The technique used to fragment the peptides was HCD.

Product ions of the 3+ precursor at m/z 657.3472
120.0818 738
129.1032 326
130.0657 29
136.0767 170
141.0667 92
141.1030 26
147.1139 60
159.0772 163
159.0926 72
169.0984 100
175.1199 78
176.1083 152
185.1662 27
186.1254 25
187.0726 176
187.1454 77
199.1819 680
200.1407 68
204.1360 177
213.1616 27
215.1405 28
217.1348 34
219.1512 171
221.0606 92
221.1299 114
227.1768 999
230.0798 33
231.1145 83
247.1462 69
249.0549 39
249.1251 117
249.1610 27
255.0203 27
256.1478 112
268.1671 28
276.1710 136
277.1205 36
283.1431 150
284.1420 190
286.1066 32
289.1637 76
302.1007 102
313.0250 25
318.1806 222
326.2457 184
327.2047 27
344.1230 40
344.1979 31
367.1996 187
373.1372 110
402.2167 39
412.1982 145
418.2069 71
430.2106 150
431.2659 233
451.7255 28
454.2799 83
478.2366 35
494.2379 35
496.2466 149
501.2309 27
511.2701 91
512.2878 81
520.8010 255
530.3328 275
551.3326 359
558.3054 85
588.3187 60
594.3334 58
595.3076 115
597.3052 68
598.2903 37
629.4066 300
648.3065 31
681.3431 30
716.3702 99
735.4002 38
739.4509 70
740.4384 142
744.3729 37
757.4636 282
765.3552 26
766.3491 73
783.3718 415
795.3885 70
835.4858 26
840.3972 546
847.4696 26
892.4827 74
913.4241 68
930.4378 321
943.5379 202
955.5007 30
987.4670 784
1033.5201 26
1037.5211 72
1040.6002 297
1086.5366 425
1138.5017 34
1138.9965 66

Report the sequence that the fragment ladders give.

Precursor at m/z 657.3472 and 3+, hence neutral mass 1969.020 Da.

y ladder, read from the C-terminal end, beginning with water plus a proton (19.018):
y1 147.1139: +128.0961 = K
y2 204.1360: +57.0221 = G
y3 318.1806: +114.0446 = N
y4 431.2659: +113.0853 = L/I
y5 530.3328: +99.0669 = V
y6 629.4066: +99.0738 = V
y7 757.4636: +128.0570 = Q
y8 943.5379: +186.0743 = W
y9 1040.6002: +97.0623 = P
End of the y ladder to MH+: 929.43 = residues not identified by this step

The b series is read from the N-terminus and starts from a proton (1.007):
b ion 187.0726: +186.0653 = possibly W, or A + D, or E + G
b ion 302.1007: +115.0281 = D
b ion 373.1372: +71.0365 = A
b ion 501.2309: +128.0937 = K
b ion 598.2903: +97.0594 = P
b ion 783.3718: +185.0815 = possibly A + N, or G + Q
b ion 930.4378: +147.0660 = F

These singly charged ions give only part of the sequence: <gap 186.0653>DAKP<gap 185.0815>FPWQVVLNGK. Each L may be isoleucine.

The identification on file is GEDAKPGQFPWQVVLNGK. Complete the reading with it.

GE weighs 186.064, for the gap of 186.0653.
GQ weighs 185.080, for the gap of 185.0815.
Total: 1969.006 Da calculated, 1969.020 Da from the precursor.

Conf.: high, 99%
Identified fragments: F immonium at 120.0818; y1-H2O at 129.1032; y1 at 147.1139; a2 at 159.0772; W immonium at 159.0926; y2-H2O at 186.1254; b2 at 187.0726; y2 at 204.1360; int. PGQ at 283.1431; b3 at 302.1007; y3 at 318.1806; int. QVV at 327.2047; b4 at 373.1372; int. PWQ at 412.1982; int. PGQF at 430.2106; y4 at 431.2659; b5 at 501.2309; int. PWQV at 511.2701; y9-NH3^2+ at 512.2878; y9^2+ at 520.8010; y5 at 530.3328; y10^2+ at 594.3334; b6 at 598.2903; y6 at 629.4066; y13^2+ at 735.4002; y7-NH3 at 740.4384; y7 at 757.4636; b8-H2O at 765.3552; b8-NH3 at 766.3491; b8 at 783.3718; y16^2+ at 892.4827; b9-NH3 at 913.4241; b9 at 930.4378; y8 at 943.5379; y9 at 1040.6002